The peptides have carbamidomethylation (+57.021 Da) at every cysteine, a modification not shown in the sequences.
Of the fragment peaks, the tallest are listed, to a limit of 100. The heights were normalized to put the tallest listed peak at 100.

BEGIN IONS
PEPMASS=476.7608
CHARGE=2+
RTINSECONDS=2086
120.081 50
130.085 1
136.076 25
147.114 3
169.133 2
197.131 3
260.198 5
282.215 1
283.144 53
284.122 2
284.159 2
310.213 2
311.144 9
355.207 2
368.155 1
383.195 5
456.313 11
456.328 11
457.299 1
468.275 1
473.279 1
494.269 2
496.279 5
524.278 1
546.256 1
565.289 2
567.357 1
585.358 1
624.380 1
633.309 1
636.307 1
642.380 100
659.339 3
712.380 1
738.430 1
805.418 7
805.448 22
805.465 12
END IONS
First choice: FYGEPVIK
Conf.: 0.99
Close rivals: none
Calculated monoisotopic mass: 951.5066 Da
Precursor error: +0.5 ppm
Backbone bonds with an ion: 6 of 7
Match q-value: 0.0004
Taxon: Pan troglodytes
Neutral mass: 951.507 Da
Order not shown by the fragments: P5-V6
Matched peaks: immonium F (120.081) | y1-NH3+ (130.085) | immonium Y (136.076) | y1+ (147.114) | PV-CO internal (169.133) | PV internal (197.131) | y2+ (260.198) | a2+ (283.144) | GEP internal (284.122) | PVI internal (310.213) | b2+ (311.144) | b3+ (368.155) | GEPV internal (383.195) | y4+ (456.313) | y5-H2O+ (567.357) | y5+ (585.358) | y6-H2O+ (624.380) | y6+ (642.380) | y7+ (805.448)

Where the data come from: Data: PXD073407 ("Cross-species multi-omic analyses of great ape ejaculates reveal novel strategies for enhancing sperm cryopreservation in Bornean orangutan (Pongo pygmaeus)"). Species listed for the study: Pan troglodytes and Pongo pygmaeus. The sample: material: sperm cells. The peptides come from proteins digested with trypsin. Acquired on Orbitrap Fusion.